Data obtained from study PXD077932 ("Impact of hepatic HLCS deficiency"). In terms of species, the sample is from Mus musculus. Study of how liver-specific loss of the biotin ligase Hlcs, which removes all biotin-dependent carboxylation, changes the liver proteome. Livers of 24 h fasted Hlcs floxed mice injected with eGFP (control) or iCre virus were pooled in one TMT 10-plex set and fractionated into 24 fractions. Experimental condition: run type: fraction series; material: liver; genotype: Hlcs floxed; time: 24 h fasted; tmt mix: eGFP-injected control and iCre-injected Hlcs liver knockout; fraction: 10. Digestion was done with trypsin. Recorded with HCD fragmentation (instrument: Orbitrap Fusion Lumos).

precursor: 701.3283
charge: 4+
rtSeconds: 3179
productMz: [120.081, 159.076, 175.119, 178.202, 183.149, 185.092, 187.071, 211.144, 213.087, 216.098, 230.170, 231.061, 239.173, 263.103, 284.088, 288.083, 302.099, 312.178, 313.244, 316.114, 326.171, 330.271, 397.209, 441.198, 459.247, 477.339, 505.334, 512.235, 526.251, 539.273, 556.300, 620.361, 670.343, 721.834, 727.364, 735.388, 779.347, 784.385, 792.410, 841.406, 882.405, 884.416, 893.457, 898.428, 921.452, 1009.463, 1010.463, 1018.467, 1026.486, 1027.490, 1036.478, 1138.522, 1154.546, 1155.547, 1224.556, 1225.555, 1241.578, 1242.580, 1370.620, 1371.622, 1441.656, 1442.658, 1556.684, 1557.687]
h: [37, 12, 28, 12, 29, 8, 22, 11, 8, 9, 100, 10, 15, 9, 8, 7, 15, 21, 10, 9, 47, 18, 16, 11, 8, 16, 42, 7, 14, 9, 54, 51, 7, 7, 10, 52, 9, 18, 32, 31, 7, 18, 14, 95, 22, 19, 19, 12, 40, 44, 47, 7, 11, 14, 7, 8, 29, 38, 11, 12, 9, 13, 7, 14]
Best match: K[+229.1629]FDDGEDPLDAESQQGGGGNPFHR
Estimated confidence: almost certain, 98%
Mods: a TMT 6/10/11-plex tag on K1 | Monoisotopic mass: 2801.2844 Da | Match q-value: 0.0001 | Taxon: Mus musculus | Precursor neutral mass: 2801.284 Da | Residues the ladder does not order: K1-F2, P8-L9
Assigned peaks:
  175.119 y1
  312.178 y2
  459.247 y3
  556.300 y4
  670.343 y5
  727.364 y6
  784.385 y7
  841.406 y8
  898.428 y9
  1026.486 y10
  1154.546 y11
  1241.578 y12
  1370.620 y13
  1441.656 y14
  1556.684 y15
  505.334 b2
  620.361 b3
  735.388 b4
  792.410 b5
  921.452 b6
  1036.478 b7
  539.273 y4-NH3
  1009.463 y10-NH3
  1224.556 y12-NH3
  1018.467 b7-H2O
  330.271 a1
  477.339 a2
  893.457 a6
  159.076 internal-GE-CO
  183.149 internal-PL-CO
  185.092 internal-DP-CO
  187.071 internal-GE
  211.144 internal-PL
  213.087 internal-DP
  216.098 internal-SQ
  231.061 internal-DD
  263.103 internal-FD
  284.088 internal-DGE-H2O
  288.083 internal-DDG
  302.099 internal-DGE
  316.114 internal-DAE
  326.171 internal-DPL
  397.209 internal-PLDA
  441.198 internal-DPLD
  526.251 internal-PLDAE
  120.081 F immonium
  230.170 tag ion
  1010.463 y10-NH3 iso1
  1027.490 y10 iso1
  1155.547 y11 iso1
  1225.555 y12-NH3 iso1
  1242.580 y12 iso1
  1371.622 y13 iso1
  1442.658 y14 iso1